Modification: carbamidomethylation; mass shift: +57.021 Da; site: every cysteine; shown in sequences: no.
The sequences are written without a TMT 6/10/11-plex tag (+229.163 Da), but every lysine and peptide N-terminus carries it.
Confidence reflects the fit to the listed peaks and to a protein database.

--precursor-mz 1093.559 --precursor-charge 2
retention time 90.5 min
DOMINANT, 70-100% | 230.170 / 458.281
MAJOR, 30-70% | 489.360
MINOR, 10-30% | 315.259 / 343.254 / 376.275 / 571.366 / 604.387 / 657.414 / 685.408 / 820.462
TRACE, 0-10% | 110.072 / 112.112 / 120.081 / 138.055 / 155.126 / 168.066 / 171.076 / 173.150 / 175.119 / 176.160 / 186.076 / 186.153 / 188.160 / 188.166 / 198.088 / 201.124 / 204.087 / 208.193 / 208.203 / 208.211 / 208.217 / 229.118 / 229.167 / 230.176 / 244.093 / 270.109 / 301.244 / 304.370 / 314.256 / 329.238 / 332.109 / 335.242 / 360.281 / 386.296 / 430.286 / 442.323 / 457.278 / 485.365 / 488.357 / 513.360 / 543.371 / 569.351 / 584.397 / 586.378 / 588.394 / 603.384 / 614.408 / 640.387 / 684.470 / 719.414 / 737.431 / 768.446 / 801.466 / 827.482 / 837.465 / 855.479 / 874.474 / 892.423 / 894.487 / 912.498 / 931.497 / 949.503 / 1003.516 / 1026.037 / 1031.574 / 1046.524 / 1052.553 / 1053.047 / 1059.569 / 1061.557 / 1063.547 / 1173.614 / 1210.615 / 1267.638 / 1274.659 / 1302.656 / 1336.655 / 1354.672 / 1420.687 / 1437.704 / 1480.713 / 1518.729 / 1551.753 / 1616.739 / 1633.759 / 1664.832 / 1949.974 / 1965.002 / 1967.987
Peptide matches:
#1 IDINM[+15.9949]SGFNETDDLK - 99%
Mods: oxidation on M5; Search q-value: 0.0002
Assigned peaks: imm. F = 120.081 | internal DI-CO = 201.124 | internal DI = 229.118 | tag ion = 230.170 | internal NE = 244.093 | a1 = 315.259 | internal TDD = 332.109 | b1 = 343.254 | y1 = 376.275 | a2 = 430.286 | b2 = 458.281 | y2 = 489.360 | a3 = 543.371 | b3 = 571.366 | y3-H2O = 586.378 | y3 = 604.387 | a4 = 657.414 | b4 = 685.408 | y4 = 719.414 | b5-CH4SO = 768.446 | y5 = 820.462 | b6-CH4SO = 855.479 | b7-CH4SO = 912.498 | y6-H2O = 931.497 | y6 = 949.503 | y7-NH3 = 1046.524 | b8-CH4SO = 1059.569 | precursor-CH4SO²⁺ = 1061.557 | y7 = 1063.547 | b9-CH4SO = 1173.614 | y8 = 1210.615 | y9 = 1267.638 | b10-CH4SO = 1302.656 | y10-H2O = 1336.655 | y10 = 1354.672 | y11-CH4SO = 1437.704 | b12-CH4SO = 1518.729 | y12-CH4SO = 1551.753 | b13-CH4SO = 1633.759 | y13-CH4SO = 1664.832

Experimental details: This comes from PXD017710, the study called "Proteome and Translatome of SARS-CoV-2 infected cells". The sample under study is from Homo sapiens. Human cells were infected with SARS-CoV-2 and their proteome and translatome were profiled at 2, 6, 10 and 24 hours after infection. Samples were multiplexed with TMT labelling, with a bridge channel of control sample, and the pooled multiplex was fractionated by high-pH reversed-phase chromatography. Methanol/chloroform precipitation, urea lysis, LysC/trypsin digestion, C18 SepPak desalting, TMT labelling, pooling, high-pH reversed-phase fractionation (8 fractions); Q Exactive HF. Sample conditions: run type: fraction series; material: cells; fraction: 3. Proteolysis: trypsin. Fragmentation was carried out by HCD, with Q Exactive HF as the instrument.